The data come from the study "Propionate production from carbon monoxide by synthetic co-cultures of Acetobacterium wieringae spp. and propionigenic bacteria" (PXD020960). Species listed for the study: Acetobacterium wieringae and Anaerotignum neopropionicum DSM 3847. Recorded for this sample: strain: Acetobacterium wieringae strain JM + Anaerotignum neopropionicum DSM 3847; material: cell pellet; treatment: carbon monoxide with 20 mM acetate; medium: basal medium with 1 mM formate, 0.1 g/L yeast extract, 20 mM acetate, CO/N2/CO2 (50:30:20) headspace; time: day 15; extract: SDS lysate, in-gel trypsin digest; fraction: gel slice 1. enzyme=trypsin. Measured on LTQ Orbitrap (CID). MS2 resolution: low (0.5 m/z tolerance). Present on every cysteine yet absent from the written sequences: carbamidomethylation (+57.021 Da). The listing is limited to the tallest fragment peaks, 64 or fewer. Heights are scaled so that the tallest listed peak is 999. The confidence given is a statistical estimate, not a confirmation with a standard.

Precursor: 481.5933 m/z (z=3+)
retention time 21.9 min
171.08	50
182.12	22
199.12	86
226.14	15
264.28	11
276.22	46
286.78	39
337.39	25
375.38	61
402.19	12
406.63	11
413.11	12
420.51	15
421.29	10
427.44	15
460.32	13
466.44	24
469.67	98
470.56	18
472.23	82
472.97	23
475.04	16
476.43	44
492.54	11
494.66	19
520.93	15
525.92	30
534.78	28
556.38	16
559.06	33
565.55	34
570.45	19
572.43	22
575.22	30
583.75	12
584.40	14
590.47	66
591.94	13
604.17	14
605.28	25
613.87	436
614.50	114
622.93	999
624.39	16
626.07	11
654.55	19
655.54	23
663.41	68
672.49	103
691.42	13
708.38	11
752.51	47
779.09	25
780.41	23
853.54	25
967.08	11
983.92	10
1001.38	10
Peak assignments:
mz,ion
199.12,b_2+
276.22,y_2+
337.39,y_6-H2O++
375.38,y_3+
476.43,y_4+
525.92,b_9-H2O++
534.78,b_9++
565.55,y_9++
572.43,y_5-H2O+
590.47,y_5+
605.28,b_5+
613.87,y_10-H2O++
622.93,y_10++
663.41,y_11-H2O++
672.49,y_11++
752.51,b_6+
853.54,b_7+
Plausible peptides:
  VVDKYFTNTVTR (prob. 99%)
Elemental formula: C65H103N17O20; Monoisotopic mass: 1441.7565 Da; Matched intensity: 69%; Protein's organism: Anaerotignum neopropionicum